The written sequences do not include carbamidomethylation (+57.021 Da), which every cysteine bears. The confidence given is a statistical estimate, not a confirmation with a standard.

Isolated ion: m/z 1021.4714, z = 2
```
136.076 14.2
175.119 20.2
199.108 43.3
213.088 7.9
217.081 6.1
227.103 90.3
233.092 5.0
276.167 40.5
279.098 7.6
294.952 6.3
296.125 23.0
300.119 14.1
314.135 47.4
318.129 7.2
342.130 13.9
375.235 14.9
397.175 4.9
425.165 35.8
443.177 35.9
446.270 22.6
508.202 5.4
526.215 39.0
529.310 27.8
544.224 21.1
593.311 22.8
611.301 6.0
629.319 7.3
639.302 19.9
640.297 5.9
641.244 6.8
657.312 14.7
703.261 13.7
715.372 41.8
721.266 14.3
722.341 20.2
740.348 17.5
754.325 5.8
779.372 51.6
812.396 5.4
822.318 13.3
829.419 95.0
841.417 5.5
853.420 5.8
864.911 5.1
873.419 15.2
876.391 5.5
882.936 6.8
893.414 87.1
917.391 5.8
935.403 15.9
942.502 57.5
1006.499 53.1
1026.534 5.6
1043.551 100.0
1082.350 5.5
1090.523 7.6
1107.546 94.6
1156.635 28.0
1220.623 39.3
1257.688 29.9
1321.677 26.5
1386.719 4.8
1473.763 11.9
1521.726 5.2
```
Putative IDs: {"YDPESETLTLNGEM[Oxidation]AVTR": 0.99}
Mods: oxidation on M14
Calculated mass: 2040.9310 Da
Error: -1.3 ppm
Backbone bonds with an ion: 12 of 17
Protein's organism: Homo sapiens
Measured neutral mass: 2040.928 Da
Residues the ladder does not order: Y1-D2, P3-E6, G12-E13
Matched peaks:
ion	m/z
y1	175.119
y2	276.167
y3	375.235
y4	446.270
y5	593.311
y7	779.372
y8	893.414
y9	1006.499
y10	1107.546
y11	1220.623
y12	1321.677
b2	279.098
b6	721.266
b7	822.318
b8	935.403
y5-CH4SO	529.310
y7-CH4SO	715.372
y8-CH4SO	829.419
y8-NH3	876.391
y9-CH4SO	942.502
y10-CH4SO	1043.551
y10-NH3	1090.523
y11-CH4SO	1156.635
y12-CH4SO	1257.688
y13-CH4SO	1386.719
y14-CH4SO	1473.763
y16-H2O++	873.419
b6-H2O	703.261
b8-H2O	917.391
int PES-H2O	296.125
int SET-H2O	300.119
int PES	314.135
int SET	318.129
int DPE	342.130
int PESE	443.177
int PESET	544.224
int PESETL	657.312
imm. Y	136.076

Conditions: Derived from Homo sapiens. Digestion enzyme: trypsin. Fragmentation method: HCD.